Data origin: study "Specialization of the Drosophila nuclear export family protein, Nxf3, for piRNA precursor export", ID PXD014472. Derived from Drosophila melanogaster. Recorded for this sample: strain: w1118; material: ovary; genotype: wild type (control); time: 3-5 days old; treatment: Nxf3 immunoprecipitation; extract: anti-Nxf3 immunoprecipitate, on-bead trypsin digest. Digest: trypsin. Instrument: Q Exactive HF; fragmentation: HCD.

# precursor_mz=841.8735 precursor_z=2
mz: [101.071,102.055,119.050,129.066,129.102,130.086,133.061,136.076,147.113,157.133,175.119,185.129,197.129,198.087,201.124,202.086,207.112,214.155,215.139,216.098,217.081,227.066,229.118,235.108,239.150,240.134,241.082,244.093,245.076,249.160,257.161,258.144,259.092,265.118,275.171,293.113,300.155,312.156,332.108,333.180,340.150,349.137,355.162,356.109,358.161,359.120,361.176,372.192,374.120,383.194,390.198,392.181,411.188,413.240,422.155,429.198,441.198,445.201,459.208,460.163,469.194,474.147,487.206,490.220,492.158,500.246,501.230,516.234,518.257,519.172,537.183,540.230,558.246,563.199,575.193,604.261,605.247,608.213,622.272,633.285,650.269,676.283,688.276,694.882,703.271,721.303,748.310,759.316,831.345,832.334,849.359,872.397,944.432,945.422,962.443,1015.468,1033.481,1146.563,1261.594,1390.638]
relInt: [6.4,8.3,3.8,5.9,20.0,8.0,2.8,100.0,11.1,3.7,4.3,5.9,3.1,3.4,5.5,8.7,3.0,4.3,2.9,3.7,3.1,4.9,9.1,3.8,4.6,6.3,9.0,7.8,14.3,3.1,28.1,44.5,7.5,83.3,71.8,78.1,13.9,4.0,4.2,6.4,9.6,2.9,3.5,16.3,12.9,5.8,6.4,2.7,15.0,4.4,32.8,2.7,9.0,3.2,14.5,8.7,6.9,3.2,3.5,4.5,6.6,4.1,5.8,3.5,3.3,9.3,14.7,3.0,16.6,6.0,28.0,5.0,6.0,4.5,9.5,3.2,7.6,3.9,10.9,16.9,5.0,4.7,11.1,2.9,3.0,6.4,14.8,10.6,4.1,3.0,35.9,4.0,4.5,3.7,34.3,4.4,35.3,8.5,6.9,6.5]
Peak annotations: {"101.071": "imm. Q", "102.055": "imm. E", "129.102": "y1-H2O", "130.086": "y1-NH3", "136.076": "imm. Y", "147.113": "y1", "157.133": "LA-CO internal", "185.129": "LA internal", "197.129": "LT-H2O internal", "201.124": "DL-CO internal", "215.139": "LT internal", "216.098": "DQ-CO internal", "217.081": "TD internal", "227.066": "ED-H2O internal", "229.118": "DL internal", "241.082": "EE-H2O internal", "244.093": "DQ internal", "245.076": "ED internal", "257.161": "y2-H2O", "258.144": "y2-NH3", "259.092": "EE internal", "265.118": "a2", "275.171": "y2", "293.113": "b2", "300.155": "DLA internal", "332.108": "TDD internal", "340.150": "EDL-H2O internal", "356.109": "EED-H2O internal", "358.161": "EDL internal", "359.120": "DDQ internal", "374.120": "EED internal", "390.198": "y3", "413.240": "DLAL internal", "422.155": "b3", "429.198": "EDLA internal", "474.147": "DDQN[+0.9840] internal", "487.206": "EEDL internal", "500.246": "y4-H2O", "501.230": "y4-NH3", "518.257": "y4", "519.172": "b4-H2O", "537.183": "b4", "622.272": "a5", "633.285": "y5", "650.269": "b5", "721.303": "b6", "748.310": "y6", "831.345": "y7-H2O", "832.334": "y7-NH3", "849.359": "y7", "944.432": "y8-H2O", "945.422": "y8-NH3", "962.443": "y8", "1015.468": "y9-H2O", "1033.481": "y9", "1146.563": "y10", "1261.594": "y11", "1390.638": "y12"}
Call: YEEDLALTDDQN[+0.9840]QK
Confidence: near certain, 99%
Modified residues: deamidation on N12; Formula: C70H107N17O31; Calculated mass: 1681.7319 Da; Precursor error: +0.3 ppm; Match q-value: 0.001; Observed mass: 1681.732 Da; Order not shown by the fragments: Y1-E2